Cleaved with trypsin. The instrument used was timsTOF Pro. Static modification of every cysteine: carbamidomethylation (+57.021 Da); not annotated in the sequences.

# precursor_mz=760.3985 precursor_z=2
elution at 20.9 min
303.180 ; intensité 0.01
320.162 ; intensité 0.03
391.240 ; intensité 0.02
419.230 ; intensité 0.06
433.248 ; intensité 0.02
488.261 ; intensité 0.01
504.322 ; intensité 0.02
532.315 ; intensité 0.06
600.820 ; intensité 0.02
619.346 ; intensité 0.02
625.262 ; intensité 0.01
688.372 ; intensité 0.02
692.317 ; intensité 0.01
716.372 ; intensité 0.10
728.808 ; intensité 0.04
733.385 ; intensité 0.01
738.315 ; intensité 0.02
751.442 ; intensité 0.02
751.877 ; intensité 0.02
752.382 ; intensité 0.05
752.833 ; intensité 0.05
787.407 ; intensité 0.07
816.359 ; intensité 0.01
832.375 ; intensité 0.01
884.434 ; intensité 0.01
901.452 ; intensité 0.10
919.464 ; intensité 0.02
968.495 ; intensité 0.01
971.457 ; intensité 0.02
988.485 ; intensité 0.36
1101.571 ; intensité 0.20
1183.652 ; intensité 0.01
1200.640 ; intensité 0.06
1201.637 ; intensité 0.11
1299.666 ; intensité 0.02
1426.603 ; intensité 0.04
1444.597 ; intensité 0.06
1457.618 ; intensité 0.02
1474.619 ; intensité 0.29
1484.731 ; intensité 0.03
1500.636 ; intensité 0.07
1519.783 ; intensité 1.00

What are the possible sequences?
{"YGVVISNADGQIQR": "confident, 99%"}

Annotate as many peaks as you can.
* 303.18 = y2
* 320.16 = b3
* 419.23 = b4
* 504.32 = a5
* 532.32 = b5
* 600.82 = y11²⁺
* 619.35 = b6
* 716.37 = y6
* 733.39 = b7
* 787.41 = y7
* 884.43 = y8-NH3
* 901.45 = y8
* 919.46 = b9
* 971.46 = y9-NH3
* 988.49 = y9
* 1101.57 = y10
* 1200.64 = y11
* 1519.78 = prec

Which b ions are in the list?
b3, b4, b5, b6, b7 and b9.